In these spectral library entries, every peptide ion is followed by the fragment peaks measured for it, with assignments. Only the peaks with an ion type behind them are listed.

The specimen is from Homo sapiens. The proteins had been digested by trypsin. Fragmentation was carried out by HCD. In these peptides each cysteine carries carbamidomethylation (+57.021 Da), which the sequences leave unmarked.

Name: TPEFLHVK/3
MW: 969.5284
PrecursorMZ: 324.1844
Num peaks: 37
110.07 76 H immonium
120.08 44 F immonium
129.10 33 y1-H2O
130.09 32 y1-NH3
147.11 52 y1
171.11 16 a2
192.12 12 y3^2
199.11 71 b2
209.14 35 internal-HV-CO
223.15 7 internal-LH-CO
227.10 59 internal-PE
228.17 7 y2-H2O
237.13 56 internal-HV
246.18 53 y2
248.66 6 y4^2
249.12 23 internal-EF-CO
251.15 29 internal-LH
259.11 5 internal-EF-H2O
277.12 10 internal-EF
290.50 100 y7^3
322.20 13 y5^2
328.15 7 b3
350.22 19 internal-LHV
365.23 6 y3-H2O
374.17 47 internal-PEF
377.71 56 y6-H2O^2
383.24 81 y3
398.22 60 internal-FLH
435.25 13 y7^2
487.25 19 internal-PEFL
496.32 41 y4
497.29 12 internal-FLHV
527.26 34 internal-EFLH
624.31 25 internal-PEFLH
643.39 43 y5
754.42 9 y6-H2O
772.43 42 y6
Certainty: 99%

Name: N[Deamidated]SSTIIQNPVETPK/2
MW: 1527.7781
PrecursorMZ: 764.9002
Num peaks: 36
129.10 26 y1-H2O
130.09 8 y1-NH3
147.11 17 y1
169.13 10 internal-PV-CO
175.07 7 a2
187.14 8 internal-TI-CO
197.13 8 internal-PV
203.07 17 b2
215.14 8 internal-TI
226.15 6 y2-H2O
244.17 34 y2
272.09 18 b3-H2O
284.16 12 internal-STI-H2O
302.17 7 internal-STI
326.17 7 internal-PVE
345.21 25 y3
356.19 6 internal-IQN
373.13 53 b4-H2O
391.14 13 b4
427.22 7 internal-PVET
440.21 12 internal-NPVE
456.24 6 y4-H2O
474.26 12 y4
476.23 12 a5
486.22 42 b5-H2O
504.23 18 b5
599.30 8 b6-H2O
617.31 6 b6
670.38 47 y6
784.42 44 y7
894.46 7 y8-H2O
895.46 20 y8-NH3
912.48 59 y8
1025.56 100 y9
1138.64 20 y10
1239.68 9 y11
Certainty: 90%